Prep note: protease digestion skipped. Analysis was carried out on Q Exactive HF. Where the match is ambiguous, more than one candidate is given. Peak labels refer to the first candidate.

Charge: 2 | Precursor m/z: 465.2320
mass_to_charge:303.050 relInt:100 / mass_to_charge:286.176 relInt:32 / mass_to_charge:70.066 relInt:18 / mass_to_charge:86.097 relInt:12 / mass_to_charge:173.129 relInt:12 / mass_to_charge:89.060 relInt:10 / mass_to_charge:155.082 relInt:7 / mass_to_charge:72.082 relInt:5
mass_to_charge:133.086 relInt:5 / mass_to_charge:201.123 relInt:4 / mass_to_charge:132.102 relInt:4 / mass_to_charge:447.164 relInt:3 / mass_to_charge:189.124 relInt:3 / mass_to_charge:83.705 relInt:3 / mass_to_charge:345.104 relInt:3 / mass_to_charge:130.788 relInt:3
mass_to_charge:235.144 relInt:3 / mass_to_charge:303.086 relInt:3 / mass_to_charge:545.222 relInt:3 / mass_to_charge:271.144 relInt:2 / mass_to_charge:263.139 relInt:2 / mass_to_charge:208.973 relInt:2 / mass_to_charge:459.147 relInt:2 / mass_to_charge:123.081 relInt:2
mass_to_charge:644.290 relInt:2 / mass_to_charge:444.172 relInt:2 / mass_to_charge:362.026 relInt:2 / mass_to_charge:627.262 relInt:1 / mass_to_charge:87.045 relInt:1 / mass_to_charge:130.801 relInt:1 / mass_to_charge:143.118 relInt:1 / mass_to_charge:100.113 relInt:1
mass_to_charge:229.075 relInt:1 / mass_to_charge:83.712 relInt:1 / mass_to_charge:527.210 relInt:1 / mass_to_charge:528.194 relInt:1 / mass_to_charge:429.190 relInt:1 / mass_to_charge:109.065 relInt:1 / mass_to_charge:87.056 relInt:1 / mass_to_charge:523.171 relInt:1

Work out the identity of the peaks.
mz,ion
132.102,y1 +L
189.124,y2 +G
286.176,y3 +P
201.123,b2 +SL
545.222,b5 +DDN
644.290,b6 +V
527.210,b5-H2O
528.194,b5-NH3
627.262,b6-NH3
173.129,a2
345.104,internal-DDN
444.172,internal-DDNV
70.066,P immonium
72.082,V immonium
86.097,L/I immonium
87.056,N immonium

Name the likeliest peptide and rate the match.
SLDDNVPGL (confidence 0.99)

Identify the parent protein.
Putative protein MSS51 homolog, mitochondrial (MSS51, Q4VC12), residues 49 to 57.

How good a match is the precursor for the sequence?
The calculated m/z comes out at 465.2324, for an error of -0.8 ppm.

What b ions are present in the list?
b2, b5 and b6.

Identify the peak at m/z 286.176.
The ion observed at m/z 286.176 is y3. It represents the last 3 residues (PGL), charge 1+.